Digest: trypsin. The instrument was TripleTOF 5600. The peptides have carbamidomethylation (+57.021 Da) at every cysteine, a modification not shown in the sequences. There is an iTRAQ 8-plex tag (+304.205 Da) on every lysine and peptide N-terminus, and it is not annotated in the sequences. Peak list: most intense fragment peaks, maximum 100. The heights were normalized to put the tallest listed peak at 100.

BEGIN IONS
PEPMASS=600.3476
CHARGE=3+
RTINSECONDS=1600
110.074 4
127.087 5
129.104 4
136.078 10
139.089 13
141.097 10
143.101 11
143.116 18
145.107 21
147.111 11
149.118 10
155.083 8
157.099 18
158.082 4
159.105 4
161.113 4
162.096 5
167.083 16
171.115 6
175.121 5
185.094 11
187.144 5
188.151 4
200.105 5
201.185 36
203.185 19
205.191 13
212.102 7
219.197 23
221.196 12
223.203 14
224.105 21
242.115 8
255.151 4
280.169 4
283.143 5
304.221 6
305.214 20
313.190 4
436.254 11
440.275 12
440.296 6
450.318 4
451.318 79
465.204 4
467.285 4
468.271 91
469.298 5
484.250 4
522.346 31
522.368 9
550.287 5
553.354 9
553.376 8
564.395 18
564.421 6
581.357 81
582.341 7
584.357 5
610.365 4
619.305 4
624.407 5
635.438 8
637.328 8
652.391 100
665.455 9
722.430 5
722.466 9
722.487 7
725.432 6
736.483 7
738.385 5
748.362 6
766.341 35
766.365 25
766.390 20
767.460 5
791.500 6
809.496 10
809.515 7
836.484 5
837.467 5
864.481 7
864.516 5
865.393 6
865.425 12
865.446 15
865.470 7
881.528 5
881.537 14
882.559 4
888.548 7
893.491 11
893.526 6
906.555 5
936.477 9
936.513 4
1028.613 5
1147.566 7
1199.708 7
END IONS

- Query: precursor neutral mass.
  Taking the proton mass 1.00728 off the m/z and then multiplying by 3 gives 1798.021 Da.

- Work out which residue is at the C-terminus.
  K (lysine).

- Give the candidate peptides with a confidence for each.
  YLAPSGPSGTLK
Chance of being right: 0.99

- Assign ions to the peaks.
    451.318 y1+ +K
  564.395 y2+ +L
  665.455 y3+ +T
  722.466 y4+ +G
  809.496 y5+ +S
  906.555 y6+ +P
  468.271 b1+ +Y
  581.357 b2+ +L
  652.391 b3+ +A
  836.484 b5+ +PS
  893.491 b6+ +G
  791.500 y5-H2O+
  888.548 y6-H2O+
  440.275 a1+
  553.376 a2+
  624.407 a3+
  136.078 immonium Y

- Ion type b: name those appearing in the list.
  b1, b2, b3, b5 and b6.

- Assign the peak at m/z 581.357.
  The m/z 581.357 peak is b2+, meaning the first 2 residues (YL), charge 1+.

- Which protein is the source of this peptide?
  Fascin (FSCN1, A0ABI7WIB7), residues 230 to 241.

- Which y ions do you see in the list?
  y1, y2, y3, y4, y5 and y6.